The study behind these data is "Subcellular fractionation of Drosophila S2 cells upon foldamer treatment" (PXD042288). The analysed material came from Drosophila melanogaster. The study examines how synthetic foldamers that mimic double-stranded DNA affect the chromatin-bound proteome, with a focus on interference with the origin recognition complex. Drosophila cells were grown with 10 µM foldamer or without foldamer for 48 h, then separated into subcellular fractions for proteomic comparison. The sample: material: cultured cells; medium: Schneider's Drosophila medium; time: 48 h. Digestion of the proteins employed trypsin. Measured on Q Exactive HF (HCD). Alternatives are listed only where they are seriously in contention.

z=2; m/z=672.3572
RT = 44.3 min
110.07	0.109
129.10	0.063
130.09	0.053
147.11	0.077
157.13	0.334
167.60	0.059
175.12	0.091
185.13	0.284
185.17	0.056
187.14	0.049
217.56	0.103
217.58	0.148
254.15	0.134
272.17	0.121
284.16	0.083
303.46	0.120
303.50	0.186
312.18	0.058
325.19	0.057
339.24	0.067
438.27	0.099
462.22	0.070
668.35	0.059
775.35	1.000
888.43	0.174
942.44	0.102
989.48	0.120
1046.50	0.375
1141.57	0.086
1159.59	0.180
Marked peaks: 775.35 is y7; 1046.50 is y10; 157.13 is a2; 185.13 is b2; 1159.59 is y11; 888.43 is y8; 989.48 is y9; 438.27 is b5-H2O; 1141.57 is y11-H2O; 147.11 is y1; 462.22 is y4; 129.10 is y1-H2O; 130.09 is y1-NH3
Assignment: AILGTLPTDEQ[+0.9840]GK - 0.95
Modifications: deamidation on Q11
Molecular formula: C58H98N14O22
Theoretical neutral mass: 1342.6980 Da
Mass error: +1.4 ppm
Explained intensity: 65%
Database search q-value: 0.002
Neutral mass: 1342.700 Da
Order not shown by the fragments: A1-I2, P7-D9, E10-G12